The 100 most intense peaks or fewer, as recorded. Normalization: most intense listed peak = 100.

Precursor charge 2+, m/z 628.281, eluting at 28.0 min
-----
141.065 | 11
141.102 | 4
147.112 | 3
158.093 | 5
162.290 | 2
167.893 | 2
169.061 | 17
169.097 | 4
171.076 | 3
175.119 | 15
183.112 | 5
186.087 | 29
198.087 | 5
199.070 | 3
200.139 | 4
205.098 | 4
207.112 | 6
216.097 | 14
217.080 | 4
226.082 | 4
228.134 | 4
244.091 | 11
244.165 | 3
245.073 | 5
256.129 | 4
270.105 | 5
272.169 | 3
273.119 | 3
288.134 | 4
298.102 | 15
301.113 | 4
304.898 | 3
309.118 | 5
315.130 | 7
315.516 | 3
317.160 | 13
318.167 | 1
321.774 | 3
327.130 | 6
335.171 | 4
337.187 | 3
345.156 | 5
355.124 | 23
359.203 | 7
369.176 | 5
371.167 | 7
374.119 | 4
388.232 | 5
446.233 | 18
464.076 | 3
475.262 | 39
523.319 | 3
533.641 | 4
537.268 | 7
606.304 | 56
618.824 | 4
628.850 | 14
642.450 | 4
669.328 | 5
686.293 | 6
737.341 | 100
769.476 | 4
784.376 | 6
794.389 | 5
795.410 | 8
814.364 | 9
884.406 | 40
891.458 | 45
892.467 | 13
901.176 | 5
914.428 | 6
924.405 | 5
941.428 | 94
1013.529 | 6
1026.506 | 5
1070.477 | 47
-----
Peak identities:
mz,ion
158.09,a2
169.06,b2-NH3
175.12,y1
186.09,b2
205.10,int GF
216.10,int NE-CO
226.08,int NE-H2O
244.09,int NE
298.10,b3-NH3
301.11,int NEG
315.13,b3
355.12,b4-NH3
369.18,y6^2
388.23,y3
475.26,y4
606.30,y5
737.34,y6
884.41,y7
924.41,y8-NH3
941.43,y8
1070.48,y9
Sequences that fit: {"ANEGFMMSNVR": 0.99}
Share of listed intensity explained: 62%
Bonds covered: 8 of 10
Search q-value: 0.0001
Order taken from the database: A1-N2, N9-V10

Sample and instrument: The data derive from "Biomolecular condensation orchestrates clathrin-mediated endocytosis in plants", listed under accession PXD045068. Biological source: Arabidopsis thaliana. PSB-D Arabidopsis cell suspension cultures expressing AtEH1-linker-TurboID; biotinylated proteins streptavidin-enriched and digested; LC-MS/MS on Q Exactive; Mascot search; enrichment scored against unrelated-bait TurboID datasets. Conditions of this sample: strain: PSB-D; material: cell suspension culture. Digested with trypsin. Instrument: Q Exactive.